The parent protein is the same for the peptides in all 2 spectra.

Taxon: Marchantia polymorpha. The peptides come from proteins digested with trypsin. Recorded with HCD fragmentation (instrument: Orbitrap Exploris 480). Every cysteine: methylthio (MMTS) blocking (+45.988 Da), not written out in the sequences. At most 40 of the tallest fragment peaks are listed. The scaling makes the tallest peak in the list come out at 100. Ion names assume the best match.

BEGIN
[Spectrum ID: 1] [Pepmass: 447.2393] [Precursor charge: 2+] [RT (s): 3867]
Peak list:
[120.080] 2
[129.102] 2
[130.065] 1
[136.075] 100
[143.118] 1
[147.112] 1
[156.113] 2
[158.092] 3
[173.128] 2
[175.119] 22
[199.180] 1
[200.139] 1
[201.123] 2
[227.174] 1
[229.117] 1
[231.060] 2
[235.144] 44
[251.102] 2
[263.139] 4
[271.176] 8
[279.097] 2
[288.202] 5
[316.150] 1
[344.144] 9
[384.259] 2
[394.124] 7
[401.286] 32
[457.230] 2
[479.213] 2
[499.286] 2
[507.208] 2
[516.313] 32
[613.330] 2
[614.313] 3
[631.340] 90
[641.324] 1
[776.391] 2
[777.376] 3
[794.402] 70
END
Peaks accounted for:
y1: 175.119
y2: 288.202
y3: 401.286
y4: 516.313
y5: 631.340
y6: 794.402
b2: 263.139
y1-NH3: 158.092
y2-NH3: 271.176
y3-NH3: 384.259
y4-NH3: 499.286
y5-H2O: 613.330
y5-NH3: 614.313
y6-H2O: 776.391
y6-NH3: 777.376
a2: 235.144
int. LL-CO: 199.180
int. DL-CO: 201.123
int. LL: 227.174
int. DL: 229.117
int. DD: 231.060
int. YD-CO: 251.102
int. YD: 279.097
int. DDL: 344.144
int. YDD: 394.124
int. DDLL: 457.230
int. YDDL: 507.208
immonium Y: 136.075
Sequences that fit:
- VYDDLLR (99%)

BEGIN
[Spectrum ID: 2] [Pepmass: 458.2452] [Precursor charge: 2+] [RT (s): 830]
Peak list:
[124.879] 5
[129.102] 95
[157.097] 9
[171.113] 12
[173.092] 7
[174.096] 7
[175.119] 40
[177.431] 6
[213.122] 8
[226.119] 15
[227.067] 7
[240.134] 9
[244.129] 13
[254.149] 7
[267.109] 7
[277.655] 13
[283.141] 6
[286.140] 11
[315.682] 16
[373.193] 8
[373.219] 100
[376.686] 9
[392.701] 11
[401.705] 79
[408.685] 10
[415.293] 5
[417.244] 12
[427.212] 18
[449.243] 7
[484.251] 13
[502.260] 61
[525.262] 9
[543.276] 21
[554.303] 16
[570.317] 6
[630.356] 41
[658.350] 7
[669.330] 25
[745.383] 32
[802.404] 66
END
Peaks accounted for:
y1: 175.119
y3: 373.219
y4: 502.260
y5: 630.356
y5²⁺: 315.682
y6: 745.383
y6²⁺: 373.193
y7: 802.404
y7²⁺: 401.705
b2: 171.113
b3: 286.140
b5: 543.276
y4-H2O: 484.251
y7-H2O²⁺: 392.701
b5-H2O: 525.262
precursor-H2O²⁺: 449.243
int. DK: 244.129
Sequences that fit:
- LGDKEPTR (99%)

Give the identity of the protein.
ABC transporter domain-containing protein (AXG93_531s1170, A0A176VP08).

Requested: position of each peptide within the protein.
VYDDLLR (393-399), LGDKEPTR (640-647).

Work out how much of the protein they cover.
15 of 654 residues (2%).